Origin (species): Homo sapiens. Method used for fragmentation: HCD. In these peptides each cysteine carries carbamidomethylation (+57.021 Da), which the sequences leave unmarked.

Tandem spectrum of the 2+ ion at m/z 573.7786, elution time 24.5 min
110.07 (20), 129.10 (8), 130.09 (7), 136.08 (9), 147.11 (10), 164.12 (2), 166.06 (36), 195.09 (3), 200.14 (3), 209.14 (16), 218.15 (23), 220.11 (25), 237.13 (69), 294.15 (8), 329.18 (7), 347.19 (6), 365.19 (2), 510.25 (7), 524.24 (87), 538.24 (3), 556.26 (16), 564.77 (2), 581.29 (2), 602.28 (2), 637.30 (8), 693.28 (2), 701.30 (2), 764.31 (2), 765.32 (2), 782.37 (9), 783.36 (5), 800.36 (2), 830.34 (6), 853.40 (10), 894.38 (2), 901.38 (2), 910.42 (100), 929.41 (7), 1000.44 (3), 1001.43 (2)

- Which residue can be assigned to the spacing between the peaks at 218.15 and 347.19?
  That is a gap of 129.04, so it matches glutamate (E) (residue mass 129.04).

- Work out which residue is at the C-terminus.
  It is lysine (K).

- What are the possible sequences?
  VHGASNAYEAK (confidence 99%)

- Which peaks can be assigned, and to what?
  - 147.11: y1+
- 218.15: y2+
- 347.19: y3+
- 510.25: y4+
- 581.29: y5+
- 782.37: y7+
- 853.40: y8+
- 910.42: y9+
- 524.24: y10++
- 237.13: b2+
- 294.15: b3+
- 365.19: b4+
- 637.30: b7+
- 800.36: b8+
- 929.41: b9+
- 1000.44: b10+
- 129.10: y1-H2O+
- 130.09: y1-NH3+
- 200.14: y2-H2O+
- 329.18: y3-H2O+
- 209.14: a2+
- 564.77: precursor-H2O++
- 195.09: int HG
- 110.07: immonium H
- 136.08: immonium Y

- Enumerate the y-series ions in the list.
  y1, y2, y3, y4, y5, y7, y8, y9 and y10.

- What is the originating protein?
  Thioredoxin domain-containing protein 3 (NME8, Q8N427), residues 565 to 575.

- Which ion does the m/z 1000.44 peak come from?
  The m/z 1000.44 peak is b10+, meaning the first 10 residues (VHGASNAYEA), charge 1+.